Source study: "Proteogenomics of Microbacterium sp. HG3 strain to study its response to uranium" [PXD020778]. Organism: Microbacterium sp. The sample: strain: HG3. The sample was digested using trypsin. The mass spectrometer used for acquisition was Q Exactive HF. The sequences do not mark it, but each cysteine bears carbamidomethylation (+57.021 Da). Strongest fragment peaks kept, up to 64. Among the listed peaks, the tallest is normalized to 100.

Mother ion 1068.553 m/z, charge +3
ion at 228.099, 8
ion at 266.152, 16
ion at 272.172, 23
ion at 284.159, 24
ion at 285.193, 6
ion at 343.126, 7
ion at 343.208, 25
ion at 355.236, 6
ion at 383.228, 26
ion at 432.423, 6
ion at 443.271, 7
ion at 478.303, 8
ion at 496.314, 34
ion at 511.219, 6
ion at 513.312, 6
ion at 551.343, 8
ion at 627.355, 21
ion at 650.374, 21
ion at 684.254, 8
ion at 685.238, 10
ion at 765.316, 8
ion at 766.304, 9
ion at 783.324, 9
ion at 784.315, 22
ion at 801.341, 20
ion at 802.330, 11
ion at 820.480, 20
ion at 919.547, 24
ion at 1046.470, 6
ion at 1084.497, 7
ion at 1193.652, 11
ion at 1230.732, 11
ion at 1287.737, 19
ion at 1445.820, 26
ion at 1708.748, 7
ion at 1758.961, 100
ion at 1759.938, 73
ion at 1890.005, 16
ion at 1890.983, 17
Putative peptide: DGTSNTGSVPSVVLMPTDGTGPTIVAVHAVAPR
Match probability: 90%
PTMs: none
Neutral mass: 3202.637 Da
Order not fixed by the main ion series: D1-L14, P16-D18, G19-G21, P22-I24, A26-V27, A29-V30, P32-R33
Ion assignments: [(266.15, "int SVP-H2O"), (272.17, "y2"), (284.16, "int SVP"), (343.13, "b4-H2O"), (343.21, "y3"), (383.23, "int VPSV"), (443.27, "int VVLM"), (496.31, "int PSVVL"), (513.31, "y5"), (627.36, "int PSVVLM"), (650.37, "y6"), (801.34, "b9-H2O"), (802.33, "b9-NH3"), (820.48, "y8"), (919.55, "y9"), (1084.50, "b12-H2O"), (1230.73, "y12"), (1445.82, "y15"), (1758.96, "y18"), (1890.01, "y19")]